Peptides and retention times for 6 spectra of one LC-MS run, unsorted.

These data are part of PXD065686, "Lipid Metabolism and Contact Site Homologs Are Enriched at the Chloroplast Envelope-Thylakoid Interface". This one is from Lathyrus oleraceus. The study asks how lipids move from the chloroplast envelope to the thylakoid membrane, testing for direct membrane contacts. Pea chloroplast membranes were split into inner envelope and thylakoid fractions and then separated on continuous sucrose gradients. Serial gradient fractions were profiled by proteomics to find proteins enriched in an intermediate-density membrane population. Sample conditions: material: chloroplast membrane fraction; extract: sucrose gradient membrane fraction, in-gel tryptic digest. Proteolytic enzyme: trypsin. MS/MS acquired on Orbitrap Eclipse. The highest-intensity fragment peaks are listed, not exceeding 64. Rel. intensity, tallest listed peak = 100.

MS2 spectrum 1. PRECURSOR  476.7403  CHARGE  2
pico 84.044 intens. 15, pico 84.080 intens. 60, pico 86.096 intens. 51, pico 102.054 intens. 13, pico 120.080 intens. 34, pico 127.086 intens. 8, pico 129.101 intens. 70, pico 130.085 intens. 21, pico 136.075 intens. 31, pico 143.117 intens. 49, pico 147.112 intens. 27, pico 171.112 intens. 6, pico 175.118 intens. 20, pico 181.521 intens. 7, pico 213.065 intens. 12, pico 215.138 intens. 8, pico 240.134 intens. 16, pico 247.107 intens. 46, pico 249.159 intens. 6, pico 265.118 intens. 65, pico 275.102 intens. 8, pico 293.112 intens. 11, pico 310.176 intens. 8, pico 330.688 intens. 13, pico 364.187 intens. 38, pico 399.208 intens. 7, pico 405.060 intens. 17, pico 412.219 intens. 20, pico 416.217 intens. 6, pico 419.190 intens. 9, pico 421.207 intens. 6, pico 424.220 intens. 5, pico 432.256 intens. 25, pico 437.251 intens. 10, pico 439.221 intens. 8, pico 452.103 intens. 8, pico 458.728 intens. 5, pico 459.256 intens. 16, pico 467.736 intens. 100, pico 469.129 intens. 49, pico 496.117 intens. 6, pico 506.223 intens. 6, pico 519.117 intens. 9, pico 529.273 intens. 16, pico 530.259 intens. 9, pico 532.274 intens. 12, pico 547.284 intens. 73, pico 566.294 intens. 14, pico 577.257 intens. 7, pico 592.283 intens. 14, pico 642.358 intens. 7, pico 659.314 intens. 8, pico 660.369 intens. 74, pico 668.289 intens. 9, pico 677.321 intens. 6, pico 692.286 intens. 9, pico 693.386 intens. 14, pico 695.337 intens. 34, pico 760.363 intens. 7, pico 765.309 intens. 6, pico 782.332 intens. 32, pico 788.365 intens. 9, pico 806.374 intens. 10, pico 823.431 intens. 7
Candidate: EYIDREK
Conf.: 99%
Other possibilities: nothing close
Assignments:
| m/z | ion |
|---|---|
| 467.74 | p-18^2 |
| 660.37 | y5 |
| 547.28 | y4 |
| 129.10 | y1-18 |
| 265.12 | a2 |
| 84.08 | Imm-K-17 |
| 86.10 | Imm-L/I |
| 136.08 | Imm-Y |
| 147.11 | y1 |
| 432.26 | y3 |
| 130.09 | y1-17 |
| 412.22 | y6^2 |
| 529.27 | y4-18 |
| 84.04 | Imm-E-18 |
| 102.05 | a1 |
| 330.69 | y5^2 |
| 293.11 | b2 |
| 806.37 | b6 |
| 530.26 | y4-17 |
| 788.37 | b6-18 |
| 275.10 | b2-18 |
| 659.31 | b5-18 |
| 823.43 | y6 |
| 642.36 | y5-18 |
| 677.32 | b5 |
RT: 12.6 min

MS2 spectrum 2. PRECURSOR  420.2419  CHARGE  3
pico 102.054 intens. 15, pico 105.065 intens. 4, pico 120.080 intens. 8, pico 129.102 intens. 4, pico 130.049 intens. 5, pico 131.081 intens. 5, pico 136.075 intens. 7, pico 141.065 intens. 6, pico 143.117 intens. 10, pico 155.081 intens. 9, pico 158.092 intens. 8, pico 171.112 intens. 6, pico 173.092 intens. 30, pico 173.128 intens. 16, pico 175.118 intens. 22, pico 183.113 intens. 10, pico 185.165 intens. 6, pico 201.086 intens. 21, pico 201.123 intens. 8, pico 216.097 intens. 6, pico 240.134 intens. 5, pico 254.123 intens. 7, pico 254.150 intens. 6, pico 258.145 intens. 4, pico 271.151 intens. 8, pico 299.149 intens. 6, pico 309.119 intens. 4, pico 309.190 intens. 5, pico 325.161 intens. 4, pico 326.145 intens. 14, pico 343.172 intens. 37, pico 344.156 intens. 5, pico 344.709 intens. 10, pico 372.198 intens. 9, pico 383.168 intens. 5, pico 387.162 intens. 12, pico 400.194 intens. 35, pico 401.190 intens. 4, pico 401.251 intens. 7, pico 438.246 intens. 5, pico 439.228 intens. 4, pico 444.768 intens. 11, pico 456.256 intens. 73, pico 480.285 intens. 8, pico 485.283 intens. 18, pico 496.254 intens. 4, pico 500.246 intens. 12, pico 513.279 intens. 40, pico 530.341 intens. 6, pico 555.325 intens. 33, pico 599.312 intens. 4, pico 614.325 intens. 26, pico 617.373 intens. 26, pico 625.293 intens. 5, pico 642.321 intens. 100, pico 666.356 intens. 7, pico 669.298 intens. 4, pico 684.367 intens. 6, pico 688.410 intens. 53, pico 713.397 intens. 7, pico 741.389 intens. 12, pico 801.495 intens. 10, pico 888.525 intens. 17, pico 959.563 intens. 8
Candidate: AEVASLASNLKR
Conf.: 99%
Other possibilities: nothing close
Assignments:
| m/z | ion |
|---|---|
| 688.41 | y6 |
| 173.09 | a2 |
| 617.37 | y5 |
| 175.12 | y1 |
| 201.09 | b2 |
| 888.53 | y8 |
| 102.05 | Imm-E |
| 444.77 | y8^2 |
| 344.71 | y6^2 |
| 801.50 | y7 |
| 959.56 | y9 |
| 480.29 | y9^2 |
| 158.09 | y1-17 |
| 401.25 | y7^2 |
| 530.34 | y4 |
| 240.13 | internal-VAS-18 |
| 309.19 | y5^2 |
| 258.15 | internal-VAS |
RT: 36.1 min

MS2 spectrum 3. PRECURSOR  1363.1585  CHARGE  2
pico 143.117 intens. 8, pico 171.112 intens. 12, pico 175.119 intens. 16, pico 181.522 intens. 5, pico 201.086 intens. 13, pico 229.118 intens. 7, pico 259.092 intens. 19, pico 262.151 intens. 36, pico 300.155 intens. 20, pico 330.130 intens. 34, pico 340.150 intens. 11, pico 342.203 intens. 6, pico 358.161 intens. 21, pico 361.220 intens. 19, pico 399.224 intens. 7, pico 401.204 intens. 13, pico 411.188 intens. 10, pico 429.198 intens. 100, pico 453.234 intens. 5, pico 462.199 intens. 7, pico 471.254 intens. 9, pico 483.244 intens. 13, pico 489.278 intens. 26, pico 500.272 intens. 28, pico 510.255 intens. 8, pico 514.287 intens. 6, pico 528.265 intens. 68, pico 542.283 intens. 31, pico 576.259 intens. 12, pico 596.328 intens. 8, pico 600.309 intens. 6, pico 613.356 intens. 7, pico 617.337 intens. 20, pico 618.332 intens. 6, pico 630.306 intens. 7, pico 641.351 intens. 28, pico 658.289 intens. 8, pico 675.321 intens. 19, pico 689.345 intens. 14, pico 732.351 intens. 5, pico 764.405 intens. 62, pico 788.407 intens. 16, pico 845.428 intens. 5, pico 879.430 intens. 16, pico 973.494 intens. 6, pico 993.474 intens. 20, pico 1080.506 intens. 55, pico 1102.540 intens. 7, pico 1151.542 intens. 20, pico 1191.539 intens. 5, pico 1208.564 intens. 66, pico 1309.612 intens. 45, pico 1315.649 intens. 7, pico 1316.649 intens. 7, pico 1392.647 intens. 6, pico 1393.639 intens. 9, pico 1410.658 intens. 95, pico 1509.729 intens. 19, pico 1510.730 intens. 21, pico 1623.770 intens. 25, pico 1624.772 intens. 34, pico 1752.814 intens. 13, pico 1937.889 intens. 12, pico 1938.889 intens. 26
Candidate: VAEEVIFGQENVTTGASNDFQQVSR
Conf.: 99%
Other possibilities: nothing close
Assignments:
| m/z | ion |
|---|---|
| 429.20 | b4 |
| 1410.66 | y13 |
| 528.27 | b5 |
| 1208.56 | y11 |
| 764.41 | y6 |
| 1080.51 | y9 |
| 1309.61 | y12 |
| 262.15 | y2 |
| 1624.77 | y15 M+1 |
| 330.13 | internal-AEE |
| 641.35 | b6 |
| 500.27 | a5 |
| 489.28 | y4 |
| 1938.89 | y18 M+1 |
| 1623.77 | y15 |
| 358.16 | internal-EEV |
| 1510.73 | y14 M+1 |
| 300.16 | b3 |
| 617.34 | y5 |
| 1151.54 | y10 |
| 993.47 | y8 |
| 1509.73 | y14 |
| 361.22 | y3 |
| 259.09 | internal-EE |
| 879.43 | y7 |
| 175.12 | y1 |
| 401.20 | a4 |
| 201.09 | internal-AE |
| 1752.81 | y16 |
| 1937.89 | y18 |
| 171.11 | b2 |
| 340.15 | internal-EEV-18 |
| 411.19 | b4-18 |
| 1393.64 | y13-17 |
| 510.26 | b5-18 |
| 143.12 | a2 |
| 229.12 | internal-EV |
| 1102.54 | b10 |
| 1316.65 | b12 M+1 |
| 613.36 | a6 |
| 462.20 | internal-FGQE |
| 1315.65 | b12 |
| 342.20 | internal-EVI |
| 973.49 | b9 |
| 1392.65 | y13-18 |
| 600.31 | y5-17 |
| 1191.54 | y11-17 |
RT: 80.5 min

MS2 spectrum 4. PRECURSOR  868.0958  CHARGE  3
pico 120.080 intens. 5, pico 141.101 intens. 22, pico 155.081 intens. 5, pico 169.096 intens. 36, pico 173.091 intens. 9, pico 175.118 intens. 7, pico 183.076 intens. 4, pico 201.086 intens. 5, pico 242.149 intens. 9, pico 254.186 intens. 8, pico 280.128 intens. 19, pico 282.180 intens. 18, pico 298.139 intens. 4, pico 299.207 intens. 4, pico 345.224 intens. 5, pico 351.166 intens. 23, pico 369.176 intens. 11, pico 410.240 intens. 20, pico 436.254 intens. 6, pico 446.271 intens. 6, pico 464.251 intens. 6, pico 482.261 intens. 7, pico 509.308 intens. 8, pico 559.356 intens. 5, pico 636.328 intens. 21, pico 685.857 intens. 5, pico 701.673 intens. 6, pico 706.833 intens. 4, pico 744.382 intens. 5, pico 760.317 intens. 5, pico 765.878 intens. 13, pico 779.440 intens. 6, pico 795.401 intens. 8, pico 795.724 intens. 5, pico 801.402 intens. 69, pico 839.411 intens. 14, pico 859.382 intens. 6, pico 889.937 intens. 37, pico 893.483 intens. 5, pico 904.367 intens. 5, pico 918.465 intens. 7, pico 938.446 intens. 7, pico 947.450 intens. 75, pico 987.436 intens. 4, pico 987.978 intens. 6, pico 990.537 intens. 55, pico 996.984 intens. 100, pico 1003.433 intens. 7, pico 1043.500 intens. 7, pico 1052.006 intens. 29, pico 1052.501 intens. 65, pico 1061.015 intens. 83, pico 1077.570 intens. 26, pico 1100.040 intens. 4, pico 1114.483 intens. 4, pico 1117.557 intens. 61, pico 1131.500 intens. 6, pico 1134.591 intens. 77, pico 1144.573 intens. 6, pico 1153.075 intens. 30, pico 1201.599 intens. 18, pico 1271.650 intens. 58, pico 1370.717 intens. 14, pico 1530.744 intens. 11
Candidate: EAPAIQVDTFC[Carbamidomethyl]VHGSPNGYITGIR
Conf.: 99%
Other possibilities: nothing close
Assignments:
| m/z | ion |
|---|---|
| 996.98 | y18^2 |
| 1061.02 | y19^2 |
| 1134.59 | y11 |
| 947.45 | y17^2 |
| 801.40 | y22^3 |
| 1052.50 | y19-17^2 |
| 1117.56 | y20^2 |
| 1271.65 | y12 |
| 990.54 | y9 |
| 889.94 | y16^2 |
| 169.10 | internal-AP |
| 1153.08 | y21^2 |
| 1052.01 | y19-18^2 |
| 1077.57 | y10 |
| 351.17 | b4-18 |
| 141.10 | internal-AP-28 |
| 636.33 | y12^2 |
| 410.24 | internal-PAIQ |
| 280.13 | b3-18 |
| 1201.60 | y22^2 |
| 282.18 | internal-PAI |
| 1370.72 | y13 |
| 839.41 | y15^2 |
| 765.88 | y14^2 |
| 369.18 | b4 |
| 1530.74 | y14 |
| 173.09 | a2 |
| 242.15 | internal-IQ |
| 509.31 | internal-PAIQV |
| 175.12 | y1 |
| 482.26 | b5 |
| 938.45 | y17-18^2 |
| 779.44 | y7 |
| 987.98 | y18-18^2 |
| 446.27 | y4 |
| 464.25 | b5-18 |
| 559.36 | y5 |
| 893.48 | y8 |
| 345.22 | y3 |
| 201.09 | b2 |
| 685.86 | y13^2 |
| 120.08 | Imm-F |
| 183.08 | b2-18 |
| 298.14 | b3 |
RT: 82.2 min

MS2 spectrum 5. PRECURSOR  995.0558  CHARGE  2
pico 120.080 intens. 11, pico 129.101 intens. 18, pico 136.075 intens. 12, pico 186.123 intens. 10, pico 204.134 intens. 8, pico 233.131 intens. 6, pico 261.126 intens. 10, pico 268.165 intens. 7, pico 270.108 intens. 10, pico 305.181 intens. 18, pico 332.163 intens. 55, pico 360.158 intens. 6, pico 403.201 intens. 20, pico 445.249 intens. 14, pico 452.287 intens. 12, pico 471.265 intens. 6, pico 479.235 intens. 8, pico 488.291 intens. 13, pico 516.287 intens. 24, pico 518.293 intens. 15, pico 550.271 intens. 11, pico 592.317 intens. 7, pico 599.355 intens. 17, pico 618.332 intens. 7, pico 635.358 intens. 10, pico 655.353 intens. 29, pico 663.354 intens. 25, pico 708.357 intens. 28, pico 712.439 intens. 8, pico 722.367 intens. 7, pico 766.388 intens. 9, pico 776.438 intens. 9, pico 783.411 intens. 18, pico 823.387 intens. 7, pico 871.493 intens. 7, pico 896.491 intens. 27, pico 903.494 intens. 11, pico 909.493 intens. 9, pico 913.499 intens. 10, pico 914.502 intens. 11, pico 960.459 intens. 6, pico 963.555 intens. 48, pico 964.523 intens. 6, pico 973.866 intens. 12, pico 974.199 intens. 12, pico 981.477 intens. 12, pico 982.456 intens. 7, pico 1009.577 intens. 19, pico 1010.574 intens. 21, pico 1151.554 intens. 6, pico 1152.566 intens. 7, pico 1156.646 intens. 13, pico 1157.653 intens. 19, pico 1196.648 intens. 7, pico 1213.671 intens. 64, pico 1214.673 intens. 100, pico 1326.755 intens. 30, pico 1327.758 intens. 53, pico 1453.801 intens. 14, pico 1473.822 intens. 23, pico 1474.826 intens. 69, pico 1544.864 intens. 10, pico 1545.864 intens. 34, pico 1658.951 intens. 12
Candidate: LAM[Oxidation]LAFLGFIIQHNVTGK
Conf.: 99%
Other possibilities: nothing close
Assignments:
| m/z | ion |
|---|---|
| 1213.67 | y11 |
| 332.16 | b3 |
| 1326.76 | y12 |
| 655.35 | y6 |
| 896.49 | y8 |
| 663.35 | b6 |
| 516.29 | b5 |
| 1473.82 | y13 |
| 1010.57 | y9 M+1 |
| 403.20 | internal-AM[Oxidation]LA |
| 1009.58 | y9 |
| 1157.65 | y10 M+1 |
| 129.10 | y1-18 |
| 305.18 | y3 |
| 783.41 | y7 |
| 599.36 | b6-64 |
| 518.29 | y5 |
| 1453.80 | b13-18 |
| 445.25 | b4 |
| 1156.65 | y10 |
| 488.29 | a5 |
| 452.29 | b5-64 |
| 120.08 | Imm-F |
| 1544.86 | y14 |
| 186.12 | y2-18 |
| 635.36 | a6 |
| 766.39 | y7-17 |
| 776.44 | b7 |
| 204.13 | y2 |
| 479.24 | internal-M[Oxidation]LAF |
| 712.44 | b7-64 |
| 268.17 | b3-64 |
| 1196.65 | y11-17 |
RT: 109.3 min

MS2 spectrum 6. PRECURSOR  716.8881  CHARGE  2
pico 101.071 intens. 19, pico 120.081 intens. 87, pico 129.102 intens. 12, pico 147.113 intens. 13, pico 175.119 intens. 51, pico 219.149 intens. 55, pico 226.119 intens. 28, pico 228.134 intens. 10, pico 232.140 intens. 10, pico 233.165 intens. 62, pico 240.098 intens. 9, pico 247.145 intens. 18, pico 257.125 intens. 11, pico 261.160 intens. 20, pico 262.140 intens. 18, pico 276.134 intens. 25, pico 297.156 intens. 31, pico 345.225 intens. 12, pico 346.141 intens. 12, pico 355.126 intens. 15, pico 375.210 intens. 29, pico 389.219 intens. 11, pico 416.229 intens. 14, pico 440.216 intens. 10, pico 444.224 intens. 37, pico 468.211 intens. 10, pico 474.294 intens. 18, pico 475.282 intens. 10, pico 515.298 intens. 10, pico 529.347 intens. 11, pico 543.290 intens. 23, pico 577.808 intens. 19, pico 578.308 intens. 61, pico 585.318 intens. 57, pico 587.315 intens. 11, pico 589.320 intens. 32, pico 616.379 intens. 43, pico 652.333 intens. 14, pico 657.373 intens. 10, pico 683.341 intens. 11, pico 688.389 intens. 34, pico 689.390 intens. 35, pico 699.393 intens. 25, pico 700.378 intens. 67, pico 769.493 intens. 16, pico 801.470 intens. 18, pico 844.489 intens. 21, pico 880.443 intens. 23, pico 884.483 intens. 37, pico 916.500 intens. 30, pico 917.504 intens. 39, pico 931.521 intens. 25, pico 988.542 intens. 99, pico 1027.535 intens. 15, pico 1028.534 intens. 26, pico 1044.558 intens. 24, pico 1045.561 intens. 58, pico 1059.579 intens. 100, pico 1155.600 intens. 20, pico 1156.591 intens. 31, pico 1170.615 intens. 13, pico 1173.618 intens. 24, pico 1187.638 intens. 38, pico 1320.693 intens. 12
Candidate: IFQQDIVDVLDK
Conf.: 99%
Other possibilities: nothing close
Assignments:
| m/z | ion |
|---|---|
| 120.08 | Imm-F |
| 233.17 | a2 |
| 688.39 | y6 |
| 589.32 | y5 |
| 916.50 | y8 |
| 1044.56 | y9 |
| 1155.60 | y10-17 |
| 261.16 | b2 |
| 577.81 | y10-18^2 |
| 101.07 | Imm-Q |
| 474.29 | y4 |
| 262.14 | y2 |
| 801.47 | y7 |
| 1027.54 | y9-17 |
| 147.11 | y1 |
| 129.10 | y1-18 |
| 389.22 | b3 |
RT: 85.1 min